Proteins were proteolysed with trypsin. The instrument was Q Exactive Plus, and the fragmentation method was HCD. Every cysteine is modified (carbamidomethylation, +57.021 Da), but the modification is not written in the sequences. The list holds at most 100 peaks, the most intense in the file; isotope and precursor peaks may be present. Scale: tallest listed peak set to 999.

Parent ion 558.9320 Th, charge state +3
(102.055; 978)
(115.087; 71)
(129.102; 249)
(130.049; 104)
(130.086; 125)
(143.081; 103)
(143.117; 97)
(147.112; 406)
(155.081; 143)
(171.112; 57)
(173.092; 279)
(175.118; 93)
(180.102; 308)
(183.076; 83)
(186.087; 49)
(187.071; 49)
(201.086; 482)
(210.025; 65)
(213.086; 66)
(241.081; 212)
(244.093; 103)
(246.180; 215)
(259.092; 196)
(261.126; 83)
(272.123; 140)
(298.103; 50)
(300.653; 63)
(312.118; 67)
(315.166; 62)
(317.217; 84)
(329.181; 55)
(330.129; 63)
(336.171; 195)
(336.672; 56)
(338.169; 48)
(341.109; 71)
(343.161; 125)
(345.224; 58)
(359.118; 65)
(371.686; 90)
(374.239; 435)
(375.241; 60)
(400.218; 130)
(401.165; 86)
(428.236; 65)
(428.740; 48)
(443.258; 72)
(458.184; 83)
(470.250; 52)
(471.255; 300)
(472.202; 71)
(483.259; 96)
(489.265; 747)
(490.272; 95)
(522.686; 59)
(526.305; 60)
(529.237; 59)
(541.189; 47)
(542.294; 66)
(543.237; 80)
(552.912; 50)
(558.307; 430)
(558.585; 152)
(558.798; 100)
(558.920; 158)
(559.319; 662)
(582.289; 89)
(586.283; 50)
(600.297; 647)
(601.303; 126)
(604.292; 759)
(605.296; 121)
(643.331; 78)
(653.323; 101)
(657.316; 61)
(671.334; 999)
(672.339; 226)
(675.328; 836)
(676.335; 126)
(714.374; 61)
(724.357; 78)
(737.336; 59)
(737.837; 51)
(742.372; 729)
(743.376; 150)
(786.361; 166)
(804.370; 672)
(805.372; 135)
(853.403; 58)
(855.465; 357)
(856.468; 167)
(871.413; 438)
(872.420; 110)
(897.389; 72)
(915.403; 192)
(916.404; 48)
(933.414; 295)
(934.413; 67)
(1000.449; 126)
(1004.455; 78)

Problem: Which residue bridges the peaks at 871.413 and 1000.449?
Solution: Between the peaks lies a gap of 129.036, matching glutamate (E), for which the residue mass is 129.043.

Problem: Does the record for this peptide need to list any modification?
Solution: Yes, deamidation on N13.

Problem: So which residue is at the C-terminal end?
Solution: K (lysine).

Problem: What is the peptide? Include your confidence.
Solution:
1) KAEAAEAAEEADN(deam)GAVK (0.99)

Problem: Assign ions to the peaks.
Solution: 102.06 is imm E, 115.09 is int. AA-CO, 129.10 is y1-H2O, 130.09 is y1-NH3, 143.08 is int. AA, 143.12 is int. AV-CO, 147.11 is y1, 171.11 is int. AV, 173.09 is int. AE-CO, 183.08 is int. AE-H2O, 187.07 is int. AD, 201.09 is int. AE, 241.08 is int. EE-H2O, 244.09 is int. N(deam)GA, 246.18 is y2, 259.09 is int. EE, 272.12 is int. AEA, 300.65 is b6²⁺, 312.12 is int. AEE-H2O, 317.22 is y3, 329.18 is b3, 330.13 is int. AEE, 336.17 is b7²⁺, 336.67 is b7²⁺ 13C, 338.17 is y7²⁺, 343.16 is int. AEAA, 359.12 is int. ADN(deam)G, 371.69 is b8²⁺, 374.24 is y4, 375.24 is y4 13C, 400.22 is b4, 401.17 is int. EAAE, 443.26 is a5, 471.26 is b5, 489.27 is y5, 490.27 is y5 13C, 529.24 is y11-H2O²⁺, 582.29 is b6-H2O, 586.28 is y6-H2O, 600.30 is b6, 601.30 is b6 13C, 604.29 is y6, 605.30 is y6 13C, 653.32 is b7-H2O, 657.32 is y7-H2O, 671.33 is b7, 672.34 is b7 13C, 675.33 is y7, 676.34 is y7 13C, 714.37 is a8, 724.36 is b8-H2O, 742.37 is b8, 743.38 is b8 13C, 786.36 is y8-H2O, 804.37 is y8, 805.37 is y8 13C, 853.40 is b9-H2O, 871.41 is b9, 872.42 is b9 13C, 915.40 is y9-H2O, 916.40 is y9-H2O 13C, 933.41 is y9, 934.41 is y9 13C, 1000.45 is b10, 1004.46 is y10

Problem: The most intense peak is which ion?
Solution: The identity of the m/z 671.334 peak is b7: the first 7 residues (KAEAAEA), charge 1+.